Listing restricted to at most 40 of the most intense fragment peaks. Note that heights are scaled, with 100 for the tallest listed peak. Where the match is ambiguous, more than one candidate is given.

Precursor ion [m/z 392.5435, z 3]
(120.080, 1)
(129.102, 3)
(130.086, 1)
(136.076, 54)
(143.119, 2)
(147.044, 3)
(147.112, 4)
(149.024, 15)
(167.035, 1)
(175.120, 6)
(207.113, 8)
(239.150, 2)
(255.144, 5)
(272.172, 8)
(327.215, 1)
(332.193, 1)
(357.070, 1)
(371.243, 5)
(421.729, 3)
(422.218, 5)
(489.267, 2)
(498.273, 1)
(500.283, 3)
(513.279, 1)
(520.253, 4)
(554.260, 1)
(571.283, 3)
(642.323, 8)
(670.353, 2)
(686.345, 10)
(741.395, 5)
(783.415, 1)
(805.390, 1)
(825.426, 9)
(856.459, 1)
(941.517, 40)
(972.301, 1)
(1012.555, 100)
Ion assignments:
- imm(Y), 136.076
- y1, 175.120
- a2, 207.113
- y2-NH3, 255.144
- y2, 272.172
- int(AVR), 327.215
- y3, 371.243
- y7++, 421.729
- y9-NH3++, 498.273
- y4, 500.283
- y6, 686.345
- b7, 805.390
- y7-NH3, 825.426
- y8, 941.517
- y9, 1012.555
Top candidate: YAVRGEEVPR
ID confidence: 99%
Modifications: none
Precursor error: -0.7 ppm
Matched intensity: 79%
Backbone bonds with an ion: 8 of 9
Neutral mass: 1174.609 Da

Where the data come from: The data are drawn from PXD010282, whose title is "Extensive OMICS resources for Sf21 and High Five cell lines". The study covers Spodoptera frugiperda and Trichoplusia ni. Sample conditions: strain: High Five; material: cells; extract: tryptic peptides, high pH reversed-phase prefractionated; method: MaxQuant Andromeda peak list, HCD FTMS. The digestion used trypsin. Fragment m/z values are singly charged equivalents where a charge could be assigned, and as recorded otherwise.